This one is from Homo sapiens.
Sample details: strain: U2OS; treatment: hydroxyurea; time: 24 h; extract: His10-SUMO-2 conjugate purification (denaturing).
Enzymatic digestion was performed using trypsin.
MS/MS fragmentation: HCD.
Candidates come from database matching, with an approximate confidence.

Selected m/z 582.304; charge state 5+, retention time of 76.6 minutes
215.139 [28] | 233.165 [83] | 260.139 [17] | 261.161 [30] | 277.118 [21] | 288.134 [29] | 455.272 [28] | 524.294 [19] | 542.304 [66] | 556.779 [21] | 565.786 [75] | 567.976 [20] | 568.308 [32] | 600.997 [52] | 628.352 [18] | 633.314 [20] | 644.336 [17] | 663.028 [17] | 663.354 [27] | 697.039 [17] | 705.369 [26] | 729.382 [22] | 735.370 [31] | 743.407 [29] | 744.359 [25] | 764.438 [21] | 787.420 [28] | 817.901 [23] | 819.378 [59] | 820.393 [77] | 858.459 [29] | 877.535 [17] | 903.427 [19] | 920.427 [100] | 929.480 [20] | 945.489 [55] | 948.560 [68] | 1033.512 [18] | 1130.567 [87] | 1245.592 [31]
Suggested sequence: VRAQSYDTWVSRVTEALSANFNHKK (confidence 90%)
Chemical formula: C128H199N39O39 | Theoretical neutral mass: 2906.4787 Da | From protein: Lysine-specific demethylase 5A (KDM5A, P29375) | Position in protein: 734-758 | Precursor neutral mass: 2906.484 Da
Peak identities:
787.42,y6
858.46,y7
945.49,y8
567.98,y15^3
601.00,y16^3
663.03,y17^3
455.27,b4
542.30,b5
705.37,b6
820.39,b7
524.29,b5-H2O
903.43,b8-H2O
568.31,y15^3 13C